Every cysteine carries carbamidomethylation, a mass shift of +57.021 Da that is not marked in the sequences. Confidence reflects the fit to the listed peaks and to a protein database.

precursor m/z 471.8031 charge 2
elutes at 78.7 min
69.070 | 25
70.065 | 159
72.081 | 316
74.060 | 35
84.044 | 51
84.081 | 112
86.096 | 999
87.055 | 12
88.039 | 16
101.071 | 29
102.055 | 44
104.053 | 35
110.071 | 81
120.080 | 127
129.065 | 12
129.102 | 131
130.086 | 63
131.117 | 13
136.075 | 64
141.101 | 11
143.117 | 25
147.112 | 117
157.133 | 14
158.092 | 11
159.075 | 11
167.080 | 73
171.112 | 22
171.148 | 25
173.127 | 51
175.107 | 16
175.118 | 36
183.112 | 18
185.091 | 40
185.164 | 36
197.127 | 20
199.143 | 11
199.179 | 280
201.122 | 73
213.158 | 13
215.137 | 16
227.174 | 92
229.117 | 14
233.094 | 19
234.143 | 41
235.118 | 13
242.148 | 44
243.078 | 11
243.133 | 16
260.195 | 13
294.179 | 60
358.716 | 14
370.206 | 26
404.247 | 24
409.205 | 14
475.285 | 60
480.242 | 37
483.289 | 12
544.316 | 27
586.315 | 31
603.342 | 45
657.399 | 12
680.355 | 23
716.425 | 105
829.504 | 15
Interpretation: LIIQAGISK
Reliability: 99%
Mods: none; Calculated mass: 941.5910 Da; Intensity explained: 62%; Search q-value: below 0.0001; Order not fixed by the main ion series: G6-I7
Assigned peaks: 147.112 [y1+] | 234.143 [y2+] | 404.247 [y4+] | 475.285 [y5+] | 603.342 [y6+] | 716.425 [y7+] | 358.716 [y7++] | 829.504 [y8+] | 227.174 [b2+] | 129.102 [y1-H2O+] | 130.086 [y1-NH3+] | 586.315 [y6-NH3+] | 199.179 [a2+] | 129.065 [int(AG)] | 143.117 [int(GI-CO)] | 171.112 [int(GI)] | 173.127 [int(IS-CO)] | 183.112 [int(IS-H2O)] | 201.122 [int(IS)] | 242.148 [int(IQ)] | 370.206 [int(IQAG)] | 84.044 [immonium Q-NH3] | 84.081 [immonium K-NH3] | 86.096 [immonium L/I] | 101.071 [immonium Q]

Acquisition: The analysed material came from Sparus aurata. Sample conditions: material: skin mucus; treatment: hypoxia. The digesting enzyme was trypsin. Mass spectrometer: Q Exactive.